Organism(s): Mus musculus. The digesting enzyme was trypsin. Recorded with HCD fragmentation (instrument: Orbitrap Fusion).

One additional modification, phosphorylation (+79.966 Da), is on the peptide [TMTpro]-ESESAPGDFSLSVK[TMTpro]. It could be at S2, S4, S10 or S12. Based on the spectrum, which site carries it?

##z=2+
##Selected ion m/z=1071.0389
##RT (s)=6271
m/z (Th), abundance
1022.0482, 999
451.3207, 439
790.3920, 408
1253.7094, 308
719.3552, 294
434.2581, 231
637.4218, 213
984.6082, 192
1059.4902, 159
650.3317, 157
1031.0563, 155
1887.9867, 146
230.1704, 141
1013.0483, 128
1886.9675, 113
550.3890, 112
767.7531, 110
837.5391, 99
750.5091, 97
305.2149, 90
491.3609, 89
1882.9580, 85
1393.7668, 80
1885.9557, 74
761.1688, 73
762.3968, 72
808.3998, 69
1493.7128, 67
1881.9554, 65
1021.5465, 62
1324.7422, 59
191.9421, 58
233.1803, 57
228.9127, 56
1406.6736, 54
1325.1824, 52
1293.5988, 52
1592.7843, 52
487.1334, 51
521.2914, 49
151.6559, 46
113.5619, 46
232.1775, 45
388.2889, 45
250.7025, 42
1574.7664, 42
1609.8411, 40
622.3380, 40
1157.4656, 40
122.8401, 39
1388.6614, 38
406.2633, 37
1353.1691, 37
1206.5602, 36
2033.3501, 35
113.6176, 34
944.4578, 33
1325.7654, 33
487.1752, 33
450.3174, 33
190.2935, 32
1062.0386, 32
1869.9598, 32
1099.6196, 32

A fit to b2 at 521.2914 and b3 at 650.3317 is obtained with S4 and not with S2. There is a fit between y5 at 837.5391, y6 at 984.6082 and y9 at 1253.7094 and S4, and none between y5 at 837.5391, y6 at 984.6082 and y9 at 1253.7094 and S10. The site that agrees with y3 at 637.4218, y6 at 984.6082 and y9 at 1253.7094 is S4 and not S12. The peptide is [TMTpro]-ESES[Phospho]APGDFSLSVK[TMTpro], with the modification on S4.

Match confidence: almost certain
Peak labels:
intact tag 305.2149
a1 406.2633
b1 434.2581
y1 451.3207
b2 521.2914
y2 550.3890
a3 622.3380
y3 637.4218
b3 650.3317
b4-H3PO4 719.3552
y4 750.5091
b5-H3PO4 790.3920
y5 837.5391
b7-H3PO4 944.4578
y6 984.6082
p-H3PO4^2+ 1022.0482
b8-H3PO4 1059.4902
p-H2O^2+ 1062.0386
b8 1157.4656
b9-H3PO4 1206.5602
y9 1253.7094
b10-H3PO4 1293.5988
y10 1324.7422
y11-H3PO4 1393.7668
b11-H3PO4 1406.6736
b12-H3PO4 1493.7128
b13-H3PO4 1592.7843
y13-H3PO4 1609.8411